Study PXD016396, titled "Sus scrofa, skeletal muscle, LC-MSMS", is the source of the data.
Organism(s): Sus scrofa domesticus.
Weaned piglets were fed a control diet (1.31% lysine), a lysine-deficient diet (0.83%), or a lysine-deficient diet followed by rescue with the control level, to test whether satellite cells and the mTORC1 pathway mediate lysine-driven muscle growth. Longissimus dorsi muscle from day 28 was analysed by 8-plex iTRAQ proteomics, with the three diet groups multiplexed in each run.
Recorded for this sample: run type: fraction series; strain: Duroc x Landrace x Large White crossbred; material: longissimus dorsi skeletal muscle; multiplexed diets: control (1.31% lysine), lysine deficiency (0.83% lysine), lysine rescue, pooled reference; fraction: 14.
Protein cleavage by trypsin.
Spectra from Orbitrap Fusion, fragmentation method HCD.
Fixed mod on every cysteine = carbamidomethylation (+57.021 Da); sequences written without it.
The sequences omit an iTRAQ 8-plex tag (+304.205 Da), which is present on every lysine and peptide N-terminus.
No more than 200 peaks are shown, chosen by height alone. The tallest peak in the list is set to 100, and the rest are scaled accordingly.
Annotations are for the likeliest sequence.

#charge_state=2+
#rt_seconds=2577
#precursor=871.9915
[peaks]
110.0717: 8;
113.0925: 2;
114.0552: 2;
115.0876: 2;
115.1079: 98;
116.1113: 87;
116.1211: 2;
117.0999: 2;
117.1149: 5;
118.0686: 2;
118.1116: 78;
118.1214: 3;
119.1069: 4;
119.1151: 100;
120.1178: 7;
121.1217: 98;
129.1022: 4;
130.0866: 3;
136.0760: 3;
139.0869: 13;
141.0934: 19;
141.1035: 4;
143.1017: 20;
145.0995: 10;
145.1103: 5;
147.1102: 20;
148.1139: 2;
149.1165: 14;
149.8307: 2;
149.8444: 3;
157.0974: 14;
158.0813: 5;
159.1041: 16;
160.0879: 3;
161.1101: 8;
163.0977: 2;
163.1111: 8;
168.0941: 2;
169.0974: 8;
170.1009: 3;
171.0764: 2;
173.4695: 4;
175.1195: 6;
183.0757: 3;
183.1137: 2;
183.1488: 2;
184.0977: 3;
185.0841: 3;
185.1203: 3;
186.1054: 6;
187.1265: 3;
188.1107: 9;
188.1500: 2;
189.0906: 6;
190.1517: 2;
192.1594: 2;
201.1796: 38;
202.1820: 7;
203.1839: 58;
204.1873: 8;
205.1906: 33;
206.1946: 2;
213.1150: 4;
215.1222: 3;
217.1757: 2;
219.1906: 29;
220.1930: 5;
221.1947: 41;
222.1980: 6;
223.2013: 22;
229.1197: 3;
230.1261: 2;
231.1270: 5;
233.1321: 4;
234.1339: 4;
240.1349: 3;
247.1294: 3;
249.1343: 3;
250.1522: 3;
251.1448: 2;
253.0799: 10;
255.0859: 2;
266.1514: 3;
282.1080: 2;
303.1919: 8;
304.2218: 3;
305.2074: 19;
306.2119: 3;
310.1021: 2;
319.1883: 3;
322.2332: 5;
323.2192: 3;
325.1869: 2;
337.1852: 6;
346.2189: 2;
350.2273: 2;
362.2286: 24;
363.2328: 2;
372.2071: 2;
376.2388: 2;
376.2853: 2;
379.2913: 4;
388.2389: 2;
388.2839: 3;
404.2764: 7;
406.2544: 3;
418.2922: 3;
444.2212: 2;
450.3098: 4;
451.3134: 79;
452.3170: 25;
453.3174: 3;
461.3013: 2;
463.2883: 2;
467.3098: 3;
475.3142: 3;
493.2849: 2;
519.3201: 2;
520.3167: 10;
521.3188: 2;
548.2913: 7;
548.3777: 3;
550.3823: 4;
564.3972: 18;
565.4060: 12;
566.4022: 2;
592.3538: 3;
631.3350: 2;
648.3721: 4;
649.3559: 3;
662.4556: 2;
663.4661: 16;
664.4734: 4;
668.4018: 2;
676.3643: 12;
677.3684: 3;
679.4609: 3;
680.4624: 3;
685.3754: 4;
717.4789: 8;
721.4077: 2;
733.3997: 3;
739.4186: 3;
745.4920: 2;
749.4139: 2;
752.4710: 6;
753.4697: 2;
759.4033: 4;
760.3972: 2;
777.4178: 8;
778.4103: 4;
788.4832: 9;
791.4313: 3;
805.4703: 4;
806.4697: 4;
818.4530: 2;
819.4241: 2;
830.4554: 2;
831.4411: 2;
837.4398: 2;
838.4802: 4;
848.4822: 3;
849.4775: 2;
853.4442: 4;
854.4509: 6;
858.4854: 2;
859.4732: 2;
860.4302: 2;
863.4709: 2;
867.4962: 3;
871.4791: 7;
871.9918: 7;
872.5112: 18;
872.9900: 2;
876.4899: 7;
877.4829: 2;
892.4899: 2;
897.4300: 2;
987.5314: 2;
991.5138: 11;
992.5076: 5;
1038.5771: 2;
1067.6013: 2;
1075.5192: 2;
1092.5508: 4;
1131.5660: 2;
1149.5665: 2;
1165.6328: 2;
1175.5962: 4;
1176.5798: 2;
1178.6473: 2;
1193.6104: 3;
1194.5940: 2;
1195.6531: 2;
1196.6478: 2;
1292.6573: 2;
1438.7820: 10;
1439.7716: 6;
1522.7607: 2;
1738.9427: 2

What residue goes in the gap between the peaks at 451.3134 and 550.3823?
Peak-to-peak difference 99.0689; matches valine (V), residue mass 99.0684.

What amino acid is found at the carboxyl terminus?
Lysine (K).

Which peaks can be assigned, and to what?
451.3134 -> y1 | 550.3823 -> y2 | 752.4710 -> y4 | 867.4962 -> y5 | 1067.6013 -> y7 | 1195.6531 -> y8 | 362.2286 -> b1 | 676.3643 -> b3 | 777.4178 -> b4 | 876.4899 -> b5 | 991.5138 -> b6 | 1092.5508 -> b7 | 1193.6104 -> b8 | 1292.6573 -> b9 | 1178.6473 -> y8-17 | 759.4033 -> b4-18 | 760.3972 -> b4-17 | 858.4854 -> b5-18 | 1075.5192 -> b7-17 | 1175.5962 -> b8-18 | 1176.5798 -> b8-17 | 520.3167 -> a2 | 648.3721 -> a3 | 749.4139 -> a4 | 848.4822 -> a5 | 863.4709 -> precursor-17(2+) | 871.9918 -> precursor(2+) | 305.2074 -> cleaved tag | 115.1079 -> reporter ion | 116.1113 -> reporter ion | 116.1211 -> reporter ion | 117.1149 -> reporter ion | 118.1116 -> reporter ion | 118.1214 -> reporter ion | 119.1069 -> reporter ion | 119.1151 -> reporter ion | 120.1178 -> reporter ion | 121.1217 -> reporter ion | 306.2119 -> cleaved tag 13C | 363.2328 -> b1 13C | 452.3170 -> y1 13C | 453.3174 -> y1 13C2 | 521.3188 -> a2 13C | 677.3684 -> b3 13C | 753.4697 -> y4 13C | 1196.6478 -> y8 13C

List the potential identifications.
GWQTVDTTVK - 0.99

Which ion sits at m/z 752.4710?
The ion y4 accounts for m/z 752.4710: the last 4 residues (TTVK), charge 1+.

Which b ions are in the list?
b1, b3, b4, b5, b6, b7, b8 and b9.